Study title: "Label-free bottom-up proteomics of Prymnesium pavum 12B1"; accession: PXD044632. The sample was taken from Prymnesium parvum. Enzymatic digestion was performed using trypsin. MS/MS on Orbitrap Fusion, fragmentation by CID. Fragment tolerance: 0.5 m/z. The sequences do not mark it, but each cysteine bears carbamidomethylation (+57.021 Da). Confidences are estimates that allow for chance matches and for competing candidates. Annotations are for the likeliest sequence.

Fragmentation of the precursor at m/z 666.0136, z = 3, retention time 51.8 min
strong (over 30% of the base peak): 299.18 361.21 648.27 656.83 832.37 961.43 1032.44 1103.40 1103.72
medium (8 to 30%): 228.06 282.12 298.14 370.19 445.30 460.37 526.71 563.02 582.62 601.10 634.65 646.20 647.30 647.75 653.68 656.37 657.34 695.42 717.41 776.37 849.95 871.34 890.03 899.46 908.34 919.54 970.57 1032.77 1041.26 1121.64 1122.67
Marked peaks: 370.19 y6++ | 776.37 y14++ | 849.95 y15++ +F | 899.46 y16++ +V | 298.14 b3+ +TPV | 445.30 b4+ +F | 832.37 b15++ | 890.03 b16++ +D
Suggested sequence: TPVFSTKPQVTAYDKDAK
Reliability: good
PTMs: none; Chemical formula: C90H142N22O29; Mass error: -6.2 ppm; Bonds covered: 6 of 17; Observed mass: 1995.019 Da; Residues whose order the peaks leave open: T1-P2, S5-A12, Y13-K15, A17-K18